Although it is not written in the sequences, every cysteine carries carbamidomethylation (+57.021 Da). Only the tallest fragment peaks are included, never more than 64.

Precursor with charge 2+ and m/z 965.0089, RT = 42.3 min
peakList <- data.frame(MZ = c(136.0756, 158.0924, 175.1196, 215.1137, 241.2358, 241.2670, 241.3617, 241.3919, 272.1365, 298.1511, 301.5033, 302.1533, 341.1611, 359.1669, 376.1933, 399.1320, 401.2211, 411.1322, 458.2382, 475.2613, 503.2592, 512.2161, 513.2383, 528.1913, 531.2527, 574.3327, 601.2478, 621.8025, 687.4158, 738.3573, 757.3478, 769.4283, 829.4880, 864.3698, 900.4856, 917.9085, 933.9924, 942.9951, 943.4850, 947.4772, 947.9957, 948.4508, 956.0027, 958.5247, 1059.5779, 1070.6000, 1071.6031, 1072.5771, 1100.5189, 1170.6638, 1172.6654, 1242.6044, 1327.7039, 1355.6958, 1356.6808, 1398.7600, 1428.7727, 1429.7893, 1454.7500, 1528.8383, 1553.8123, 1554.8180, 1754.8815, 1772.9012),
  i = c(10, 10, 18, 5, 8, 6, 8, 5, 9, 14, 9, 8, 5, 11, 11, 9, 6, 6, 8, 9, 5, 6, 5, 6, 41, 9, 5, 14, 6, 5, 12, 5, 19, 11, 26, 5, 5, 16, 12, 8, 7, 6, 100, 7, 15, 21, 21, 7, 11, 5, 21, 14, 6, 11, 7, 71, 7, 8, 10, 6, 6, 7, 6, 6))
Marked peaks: y1 +R 175.1196; y4 +SGG 376.1933; y5 +V 475.2613; y6 +V 574.3327; y7 +I 687.4158; y9 +AA 829.4880; y10 +E 958.5247; y11 +T 1059.5779; y12 +L 1172.6654; y14 +PE 1398.7600; y18++ 900.4856; b5 531.2527; b7 +PE 757.3478; b10 +LTE 1100.5189; b12 +AA 1242.6044; b12++ 621.8025; b13 +I 1355.6958; b14 +V 1454.7500; b15 +V 1553.8123; b18 +SGG 1754.8815; y1-NH3 158.0924; y2-NH3 215.1137; y3-NH3 272.1365; y4-NH3 359.1669; y5-NH3 458.2382; y15-NH3++ 769.4283; b5-H2O 513.2383; a5 503.2592; precursor-H2O++ 956.0027; b15 13C 1554.8180
Peptide call: ESTGRPELTEAAIVVSGGR [almost certain]
Modifications: none | Chemical formula: C80H137N25O30 | Matched intensity: 64% | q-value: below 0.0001 | Protein: Electron transfer flavoprotein subunit alpha/FixB family protein (OGH68_04225, A0ABY6I1B5) | Protein's organism: Streptomyces peucetius | Measured neutral mass: 1928.003 Da | Residues whose order the peaks leave open: S2-R5, P6-E7, S16-G18

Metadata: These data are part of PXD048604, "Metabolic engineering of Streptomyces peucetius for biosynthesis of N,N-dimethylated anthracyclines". Source organism: Streptomyces peucetius subsp. caesius. Digestion was done with trypsin. These are HCD spectra acquired on Q Exactive HF.